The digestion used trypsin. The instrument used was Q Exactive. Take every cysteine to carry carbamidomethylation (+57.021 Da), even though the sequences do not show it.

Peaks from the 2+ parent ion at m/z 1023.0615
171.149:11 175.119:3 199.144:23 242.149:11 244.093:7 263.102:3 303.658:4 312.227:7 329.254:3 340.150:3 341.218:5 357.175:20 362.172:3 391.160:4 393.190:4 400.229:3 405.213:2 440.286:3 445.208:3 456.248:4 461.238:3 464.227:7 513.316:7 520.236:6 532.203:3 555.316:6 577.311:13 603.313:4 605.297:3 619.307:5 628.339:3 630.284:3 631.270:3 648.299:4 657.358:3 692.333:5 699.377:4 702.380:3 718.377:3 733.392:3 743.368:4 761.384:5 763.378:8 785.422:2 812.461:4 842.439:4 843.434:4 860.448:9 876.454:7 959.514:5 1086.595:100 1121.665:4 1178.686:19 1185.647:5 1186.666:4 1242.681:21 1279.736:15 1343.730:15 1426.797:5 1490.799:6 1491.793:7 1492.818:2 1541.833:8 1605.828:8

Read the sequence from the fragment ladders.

The 2+ precursor at m/z 1023.0615 corresponds to a neutral mass of 2044.108 Da.

Reading the y ions from the C-terminus, with water plus a proton (19.018) as the start:
y1 175.119: +156.101 = R
y3 393.190: +218.071 = possibly A + M(+15.99), or M + S
y4 464.227: +71.037 = A
y5 577.311: +113.084 = L/I
y6 692.333: +115.022 = D
y7 763.378: +71.045 = A
y8 876.454: +113.076 = L/I
y10 1086.595: +210.141 = possibly L/I + P
y ion 1242.681: +156.086 = possibly R, or G + V
y ion 1343.730: +101.049 = T
y ion 1490.799: +147.069 = F
y ion 1605.828: +115.029 = D
Delta mass, final y ion to intact peptide (MH+): 439.29 = a gap of unknown composition

b ions read from the N-terminal end; the starting point is a proton (1.007):
b2 199.144: +198.137 = possibly V + V
b3 312.227: +113.083 = L/I
b4 440.286: +128.059 = Q
b5 555.316: +115.030 = D
b6 702.380: +147.064 = F
b8 860.448: +158.068 = possibly A + S, or G + T
b9 959.514: +99.066 = V

Given the precursor mass, the b ion at 860.448 and the y ion at 1242.681 break bonds that are 57.01 apart: G

Putting the steps together: (198.137 Da)LQDFTGV(210.141 Da)LADLA(218.071 Da)R. This is not a full sequence. Read L as L or I.

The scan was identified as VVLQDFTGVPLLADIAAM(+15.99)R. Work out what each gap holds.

VV accounts for the 198.137 gap (calc. 198.137).
PL accounts for the 210.141 gap (calc. 210.137).
AM(+15.99) accounts for the 218.071 gap (calc. 218.073).
Its calculated mass is 2044.103 Da, and the precursor gives 2044.108.

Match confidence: 99%
Peak annotations: a2 at 171.149, y1 at 175.119, b2 at 199.144, internal LQ at 242.149, internal QD at 244.093, internal DF at 263.102, b3 at 312.227, internal VLQ at 341.218, internal LQD at 357.175, internal QDF at 391.160, y3 at 393.190, y4-CH4SO at 400.229, internal FTGV at 405.213, b4 at 440.286, y4 at 464.227, y5-CH4SO at 513.316, b5 at 555.316, y5 at 577.311, y6-CH4SO at 628.339, y6 at 692.333, y7-CH4SO at 699.377, b6 at 702.380, y7 at 763.378, b7-H2O at 785.422, y8-CH4SO at 812.461, b8-H2O at 842.439, b8 at 860.448, y8 at 876.454, b9 at 959.514, y10 at 1086.595, y11-CH4SO at 1121.665, y12-CH4SO at 1178.686, y12 at 1242.681, y13-CH4SO at 1279.736, y13 at 1343.730, y14-CH4SO at 1426.797, y14 at 1490.799, y14+i at 1491.793, y15-CH4SO at 1541.833, y15 at 1605.828